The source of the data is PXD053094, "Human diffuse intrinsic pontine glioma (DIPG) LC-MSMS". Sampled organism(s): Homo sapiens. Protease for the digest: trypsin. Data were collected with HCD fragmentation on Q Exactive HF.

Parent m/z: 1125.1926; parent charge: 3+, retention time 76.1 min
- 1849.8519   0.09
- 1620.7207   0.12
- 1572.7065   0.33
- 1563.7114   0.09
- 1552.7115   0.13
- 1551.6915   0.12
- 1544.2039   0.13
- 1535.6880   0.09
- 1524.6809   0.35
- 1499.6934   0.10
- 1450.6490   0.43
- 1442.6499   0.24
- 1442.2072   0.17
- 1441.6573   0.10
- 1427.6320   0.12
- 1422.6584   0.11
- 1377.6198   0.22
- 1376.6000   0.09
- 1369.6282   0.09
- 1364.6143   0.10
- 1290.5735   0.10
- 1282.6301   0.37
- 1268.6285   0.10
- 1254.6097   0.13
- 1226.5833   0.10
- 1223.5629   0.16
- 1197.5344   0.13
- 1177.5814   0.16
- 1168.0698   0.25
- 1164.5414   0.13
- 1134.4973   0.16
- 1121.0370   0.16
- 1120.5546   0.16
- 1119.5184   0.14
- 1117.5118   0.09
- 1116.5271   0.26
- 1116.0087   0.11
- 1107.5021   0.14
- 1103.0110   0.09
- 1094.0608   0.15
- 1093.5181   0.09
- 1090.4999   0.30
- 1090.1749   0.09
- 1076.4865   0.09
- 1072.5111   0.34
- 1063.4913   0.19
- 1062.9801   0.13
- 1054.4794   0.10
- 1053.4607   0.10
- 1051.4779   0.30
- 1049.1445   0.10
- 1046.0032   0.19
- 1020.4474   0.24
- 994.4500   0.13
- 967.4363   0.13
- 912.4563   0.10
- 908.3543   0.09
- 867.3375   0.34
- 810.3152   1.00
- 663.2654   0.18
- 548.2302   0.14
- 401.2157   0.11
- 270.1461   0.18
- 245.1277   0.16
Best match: TKPFPWGDGNHTLFHNPH(+57.02)VNPLPTGYEDE
How sure: 35%
Alternative assignments: none found
Measured neutral mass: 3372.556 Da
Peak identities: internal PTGYE = 548.2302 | y7 = 810.3152 | y9 = 1020.4474 | prec-17(3+) = 1119.5184 | b19(2+) = 1120.5546 | y10 = 1134.4973 | b20(2+) = 1177.5814 | b22(2+) = 1282.6301 | y12 = 1427.6320 | y25-18(2+) = 1441.6573 | y25(2+) = 1450.6490 | y13 = 1524.6809 | y27-18(2+) = 1563.7114 | y27(2+) = 1572.7065 | y14-18 = 1620.7207 | b16 = 1849.8519